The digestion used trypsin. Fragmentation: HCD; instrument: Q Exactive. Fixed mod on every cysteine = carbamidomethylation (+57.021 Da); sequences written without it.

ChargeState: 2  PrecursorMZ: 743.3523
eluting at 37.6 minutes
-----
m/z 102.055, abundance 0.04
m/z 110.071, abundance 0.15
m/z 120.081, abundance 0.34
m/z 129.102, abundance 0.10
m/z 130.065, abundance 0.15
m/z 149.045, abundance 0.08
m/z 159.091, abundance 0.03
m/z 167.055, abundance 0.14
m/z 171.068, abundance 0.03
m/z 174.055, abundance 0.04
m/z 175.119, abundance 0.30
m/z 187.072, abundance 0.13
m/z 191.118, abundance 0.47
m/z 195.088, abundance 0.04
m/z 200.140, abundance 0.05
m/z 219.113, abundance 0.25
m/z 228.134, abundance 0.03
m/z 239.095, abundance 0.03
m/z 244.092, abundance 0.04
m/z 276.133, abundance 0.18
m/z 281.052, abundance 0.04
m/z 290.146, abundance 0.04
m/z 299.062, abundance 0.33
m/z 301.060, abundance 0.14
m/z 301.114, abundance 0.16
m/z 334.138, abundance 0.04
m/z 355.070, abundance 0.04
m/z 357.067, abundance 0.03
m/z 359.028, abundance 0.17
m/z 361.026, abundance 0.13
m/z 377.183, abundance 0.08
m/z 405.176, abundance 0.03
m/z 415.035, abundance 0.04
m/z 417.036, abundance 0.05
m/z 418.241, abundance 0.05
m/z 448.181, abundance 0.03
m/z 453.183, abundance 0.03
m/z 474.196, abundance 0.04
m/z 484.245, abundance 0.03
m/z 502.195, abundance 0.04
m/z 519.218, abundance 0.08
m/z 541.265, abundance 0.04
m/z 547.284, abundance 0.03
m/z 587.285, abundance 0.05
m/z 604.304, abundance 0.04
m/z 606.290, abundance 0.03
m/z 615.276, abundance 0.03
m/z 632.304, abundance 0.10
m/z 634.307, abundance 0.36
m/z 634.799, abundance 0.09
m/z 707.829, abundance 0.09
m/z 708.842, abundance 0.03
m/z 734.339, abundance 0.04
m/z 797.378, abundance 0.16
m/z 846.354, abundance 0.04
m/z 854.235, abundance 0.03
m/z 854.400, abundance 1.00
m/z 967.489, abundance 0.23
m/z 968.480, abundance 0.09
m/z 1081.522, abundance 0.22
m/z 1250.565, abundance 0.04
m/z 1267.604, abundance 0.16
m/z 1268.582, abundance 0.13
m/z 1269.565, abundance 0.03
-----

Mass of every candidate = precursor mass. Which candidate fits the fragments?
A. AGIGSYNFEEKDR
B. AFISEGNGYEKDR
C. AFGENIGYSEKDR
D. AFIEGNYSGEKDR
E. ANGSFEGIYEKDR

Final answer: C, AFGENIGYSEKDR. For the b and y ions, the match counts are 5 for A, 8 for B, 18 for C, 11 for D and 5 for E.

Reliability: 99%
Peaks accounted for: 102.055 = imm. E, 120.081 = imm. F, 175.119 = y1, 187.072 = internal GE, 191.118 = a2, 200.140 = internal NI-CO, 219.113 = b2, 228.134 = internal NI, 244.092 = internal EN, 276.133 = b3, 290.146 = y2, 301.114 = internal GEN, 334.138 = internal FGE, 377.183 = a4, 405.176 = b4, 418.241 = y3, 448.181 = internal FGEN, 484.245 = y8++, 502.195 = b5-NH3, 519.218 = b5, 541.265 = y9++, 547.284 = y4, 604.304 = a6, 615.276 = b6-NH3, 632.304 = b6, 634.307 = y5, 707.829 = y12++, 734.339 = p-H2O++, 797.378 = y6, 854.400 = y7, 967.489 = y8, 1081.522 = y9, 1250.565 = y11-NH3, 1267.604 = y11